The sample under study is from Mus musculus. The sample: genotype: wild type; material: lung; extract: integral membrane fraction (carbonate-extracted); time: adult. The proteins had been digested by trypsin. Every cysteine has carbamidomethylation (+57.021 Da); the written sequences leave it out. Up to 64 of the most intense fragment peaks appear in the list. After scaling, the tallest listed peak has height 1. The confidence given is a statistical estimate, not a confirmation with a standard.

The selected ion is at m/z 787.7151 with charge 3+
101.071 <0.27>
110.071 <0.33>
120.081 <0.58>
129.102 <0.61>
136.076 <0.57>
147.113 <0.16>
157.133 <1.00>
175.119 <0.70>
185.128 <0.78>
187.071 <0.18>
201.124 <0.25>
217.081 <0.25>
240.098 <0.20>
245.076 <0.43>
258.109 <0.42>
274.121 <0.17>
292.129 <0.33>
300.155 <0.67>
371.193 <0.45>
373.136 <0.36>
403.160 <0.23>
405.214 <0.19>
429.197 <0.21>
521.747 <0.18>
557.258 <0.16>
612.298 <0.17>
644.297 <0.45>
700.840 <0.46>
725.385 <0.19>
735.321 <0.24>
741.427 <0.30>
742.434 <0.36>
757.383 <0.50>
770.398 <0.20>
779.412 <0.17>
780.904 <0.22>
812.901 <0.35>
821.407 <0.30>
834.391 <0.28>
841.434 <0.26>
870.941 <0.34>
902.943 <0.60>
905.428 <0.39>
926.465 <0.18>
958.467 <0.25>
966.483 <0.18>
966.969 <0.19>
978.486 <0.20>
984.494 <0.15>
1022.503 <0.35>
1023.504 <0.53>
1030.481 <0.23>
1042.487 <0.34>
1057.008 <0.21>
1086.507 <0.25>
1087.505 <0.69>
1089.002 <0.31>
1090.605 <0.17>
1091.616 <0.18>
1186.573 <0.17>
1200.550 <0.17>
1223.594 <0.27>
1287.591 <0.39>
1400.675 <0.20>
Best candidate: LADEQYQLLSSAHAVEM(ox)FHR
Estimated confidence: firm
Mods: oxidation on M17
Intensity explained: 73%
Cleavages seen: 14 of 19
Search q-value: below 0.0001
Protein: Spectrin alpha chain, erythrocytic 1 (Spta1, P08032)
Protein's organism: Mus musculus
Precursor neutral mass: 2360.123 Da
Order not shown by the fragments: L1-A2, S11-A12, E16-H19
Peak labels: 175.119 = y1, 735.321 = y5, 834.391 = y6, 905.428 = y7, 1042.487 = y8, 521.747 = y8++, 1200.550 = y10, 1287.591 = y11, 644.297 = y11++, 1400.675 = y12, 700.840 = y12++, 757.383 = y13++, 821.407 = y14++, 902.943 = y15++, 966.969 = y16++, 1089.002 = y18++, 185.128 = b2, 300.155 = b3, 429.197 = b4, 557.258 = b5, 770.398 = y6-CH4SO, 841.434 = y7-CH4SO, 978.486 = y8-CH4SO, 1223.594 = y11-CH4SO, 612.298 = y11-CH4SO++, 725.385 = y13-CH4SO++, 812.901 = y14-NH3++, 870.941 = y15-CH4SO++, 958.467 = y16-NH3++, 1057.008 = y18-CH4SO++, 157.133 = a2, 187.071 = int. AD, 201.124 = int. LS, 217.081 = int. DE-CO, 240.098 = int. EQ-H2O, 245.076 = int. DE, 258.109 = int. EQ, 292.129 = int. QY, 373.136 = int. DEQ, 405.214 = int. YQL, 101.071 = immonium Q, 110.071 = immonium H, 120.081 = immonium F, 136.076 = immonium Y